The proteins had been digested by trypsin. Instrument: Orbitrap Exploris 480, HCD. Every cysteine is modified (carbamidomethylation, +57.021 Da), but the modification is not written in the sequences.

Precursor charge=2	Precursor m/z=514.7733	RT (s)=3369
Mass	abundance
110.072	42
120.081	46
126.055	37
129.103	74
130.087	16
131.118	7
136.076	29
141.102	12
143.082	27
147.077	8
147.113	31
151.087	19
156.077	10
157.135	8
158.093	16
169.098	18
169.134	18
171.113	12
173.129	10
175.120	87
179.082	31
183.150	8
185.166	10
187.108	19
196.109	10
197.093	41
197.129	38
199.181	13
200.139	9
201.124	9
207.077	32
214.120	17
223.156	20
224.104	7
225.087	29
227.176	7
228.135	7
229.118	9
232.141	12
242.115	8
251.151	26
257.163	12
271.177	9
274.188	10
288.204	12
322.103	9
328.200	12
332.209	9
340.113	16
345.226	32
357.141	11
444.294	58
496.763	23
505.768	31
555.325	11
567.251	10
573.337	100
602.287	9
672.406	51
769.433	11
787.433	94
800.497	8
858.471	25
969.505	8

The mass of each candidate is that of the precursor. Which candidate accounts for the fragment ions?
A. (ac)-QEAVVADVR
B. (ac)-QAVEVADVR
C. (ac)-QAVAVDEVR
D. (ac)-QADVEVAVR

D fits best. Count of matched b and y ions: 3 for A, 5 for B, 5 for C and 10 for D.

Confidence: highly likely, 85%
Peak assignments: 175.120 y1, 274.188 y2, 345.226 y3, 444.294 y4, 573.337 y5, 672.406 y6, 787.433 y7, 858.471 y8, 242.115 b2, 357.141 b3, 158.093 y1-17, 257.163 y2-17, 328.200 y3-17, 555.325 y5-18, 224.104 b2-18, 225.087 b2-17, 340.113 b3-17, 143.082 a1, 214.120 a2, 505.768 prec-18^2, 171.113 internal-VA, 201.124 internal-VE-28, 229.118 internal-VE